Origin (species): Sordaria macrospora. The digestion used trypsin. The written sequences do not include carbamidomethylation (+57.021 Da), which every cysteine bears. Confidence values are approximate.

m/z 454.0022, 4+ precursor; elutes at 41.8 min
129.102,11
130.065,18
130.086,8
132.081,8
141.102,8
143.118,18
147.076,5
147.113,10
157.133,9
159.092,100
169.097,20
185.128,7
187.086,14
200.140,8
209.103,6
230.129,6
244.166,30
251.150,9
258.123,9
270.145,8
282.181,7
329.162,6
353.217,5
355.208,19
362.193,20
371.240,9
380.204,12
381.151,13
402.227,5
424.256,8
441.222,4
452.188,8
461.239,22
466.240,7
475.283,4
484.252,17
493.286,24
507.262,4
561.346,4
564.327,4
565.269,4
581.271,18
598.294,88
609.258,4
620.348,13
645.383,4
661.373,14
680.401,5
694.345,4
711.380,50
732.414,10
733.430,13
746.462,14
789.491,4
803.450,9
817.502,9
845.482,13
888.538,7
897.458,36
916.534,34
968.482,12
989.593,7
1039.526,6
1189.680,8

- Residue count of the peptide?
  16 residues.

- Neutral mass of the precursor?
  It comes to 1811.980 Da, via (m/z − 1.00728) × 4.

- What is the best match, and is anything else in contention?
  NKHLPAIAAWINEHAK (0.99)

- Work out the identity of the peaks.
    147.11 y1
  355.21 y3
  484.25 y4
  598.29 y5
  711.38 y6
  897.46 y7
  968.48 y8
  1039.53 y9
  380.20 b3
  493.29 b4
  661.37 b6
  916.53 b9
  129.10 y1-H2O
  130.09 y1-NH3
  200.14 y2-H2O
  466.24 y4-H2O
  581.27 y5-NH3
  694.35 y6-NH3
  362.19 b3-H2O
  475.28 b4-H2O
  888.54 a9
  141.10 int PA-CO
  157.13 int AI-CO
  169.10 int PA
  185.13 int AI
  209.10 int HA
  230.13 int AW-CO
  251.15 int HL
  258.12 int AW
  282.18 int LPA
  329.16 int AAW
  353.22 int PAIA
  381.15 int NEH
  424.26 int PAIAA
  452.19 int NEHA
  159.09 imm. W

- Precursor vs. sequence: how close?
  The theoretical m/z is 454.0021, which gives an error of +0.1 ppm.